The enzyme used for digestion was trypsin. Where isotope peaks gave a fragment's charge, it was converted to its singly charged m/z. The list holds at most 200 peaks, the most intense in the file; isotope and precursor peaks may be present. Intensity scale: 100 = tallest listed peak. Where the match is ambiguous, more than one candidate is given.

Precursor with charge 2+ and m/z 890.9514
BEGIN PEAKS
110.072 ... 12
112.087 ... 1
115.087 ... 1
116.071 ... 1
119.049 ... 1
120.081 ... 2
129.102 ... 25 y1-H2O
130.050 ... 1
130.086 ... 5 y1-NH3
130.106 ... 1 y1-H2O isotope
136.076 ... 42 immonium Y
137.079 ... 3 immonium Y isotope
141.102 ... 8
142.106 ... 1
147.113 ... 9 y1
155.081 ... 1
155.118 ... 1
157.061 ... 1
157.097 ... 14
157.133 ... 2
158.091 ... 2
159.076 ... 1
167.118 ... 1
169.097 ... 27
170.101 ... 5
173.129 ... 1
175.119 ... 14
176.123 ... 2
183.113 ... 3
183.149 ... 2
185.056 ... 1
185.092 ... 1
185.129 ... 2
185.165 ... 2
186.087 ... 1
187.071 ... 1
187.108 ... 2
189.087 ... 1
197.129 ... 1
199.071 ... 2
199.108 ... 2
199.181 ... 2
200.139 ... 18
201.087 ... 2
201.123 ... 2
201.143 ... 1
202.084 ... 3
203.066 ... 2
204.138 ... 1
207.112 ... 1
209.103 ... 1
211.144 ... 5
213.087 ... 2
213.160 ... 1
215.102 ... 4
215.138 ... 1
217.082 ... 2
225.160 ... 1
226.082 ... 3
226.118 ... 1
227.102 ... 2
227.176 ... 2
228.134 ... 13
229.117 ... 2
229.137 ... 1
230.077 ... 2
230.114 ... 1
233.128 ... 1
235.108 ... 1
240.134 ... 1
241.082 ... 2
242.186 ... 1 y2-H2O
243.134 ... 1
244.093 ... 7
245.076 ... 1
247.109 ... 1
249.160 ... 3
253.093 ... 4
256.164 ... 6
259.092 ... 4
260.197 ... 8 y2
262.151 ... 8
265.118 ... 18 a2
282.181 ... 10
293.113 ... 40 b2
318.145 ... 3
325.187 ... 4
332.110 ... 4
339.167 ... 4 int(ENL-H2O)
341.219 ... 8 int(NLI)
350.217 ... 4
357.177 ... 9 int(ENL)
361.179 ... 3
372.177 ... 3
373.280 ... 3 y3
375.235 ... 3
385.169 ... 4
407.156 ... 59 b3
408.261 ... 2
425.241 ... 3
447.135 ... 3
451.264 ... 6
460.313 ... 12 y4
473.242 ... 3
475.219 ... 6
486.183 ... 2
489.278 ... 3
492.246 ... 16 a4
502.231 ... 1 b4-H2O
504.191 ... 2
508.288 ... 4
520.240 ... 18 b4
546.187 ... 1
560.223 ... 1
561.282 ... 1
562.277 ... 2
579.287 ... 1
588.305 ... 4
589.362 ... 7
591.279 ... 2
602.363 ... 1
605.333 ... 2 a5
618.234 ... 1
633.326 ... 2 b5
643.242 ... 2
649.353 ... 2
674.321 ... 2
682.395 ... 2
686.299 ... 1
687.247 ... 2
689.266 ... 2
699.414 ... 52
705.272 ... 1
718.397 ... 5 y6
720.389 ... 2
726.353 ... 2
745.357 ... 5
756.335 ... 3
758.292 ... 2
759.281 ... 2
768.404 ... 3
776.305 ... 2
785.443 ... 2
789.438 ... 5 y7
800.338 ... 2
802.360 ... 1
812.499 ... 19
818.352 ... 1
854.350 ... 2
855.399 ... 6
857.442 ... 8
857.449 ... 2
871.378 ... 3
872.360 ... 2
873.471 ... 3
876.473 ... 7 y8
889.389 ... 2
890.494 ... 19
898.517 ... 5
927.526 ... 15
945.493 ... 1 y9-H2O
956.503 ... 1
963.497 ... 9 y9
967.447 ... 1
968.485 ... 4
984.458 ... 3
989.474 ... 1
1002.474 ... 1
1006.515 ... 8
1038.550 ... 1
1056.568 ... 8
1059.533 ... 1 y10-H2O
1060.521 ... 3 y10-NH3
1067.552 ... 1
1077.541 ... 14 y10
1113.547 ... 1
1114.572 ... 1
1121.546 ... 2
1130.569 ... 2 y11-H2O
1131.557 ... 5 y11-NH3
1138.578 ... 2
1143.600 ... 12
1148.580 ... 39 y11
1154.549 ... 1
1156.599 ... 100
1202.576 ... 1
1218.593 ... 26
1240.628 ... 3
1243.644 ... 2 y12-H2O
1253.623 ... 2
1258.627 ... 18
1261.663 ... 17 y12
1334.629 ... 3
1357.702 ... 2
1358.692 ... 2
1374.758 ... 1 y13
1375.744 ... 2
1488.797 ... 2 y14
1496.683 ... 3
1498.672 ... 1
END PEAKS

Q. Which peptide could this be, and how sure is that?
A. YENLIANSSAEESILK 99%

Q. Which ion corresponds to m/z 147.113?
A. Ion y1 is the peak at m/z 147.113: the last residue (K), charge 1+.

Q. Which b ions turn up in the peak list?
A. b2, b3, b4 and b5.

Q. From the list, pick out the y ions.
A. y1, y2, y3, y4, y6, y7, y8, y9, y10, y11, y12, y13 and y14.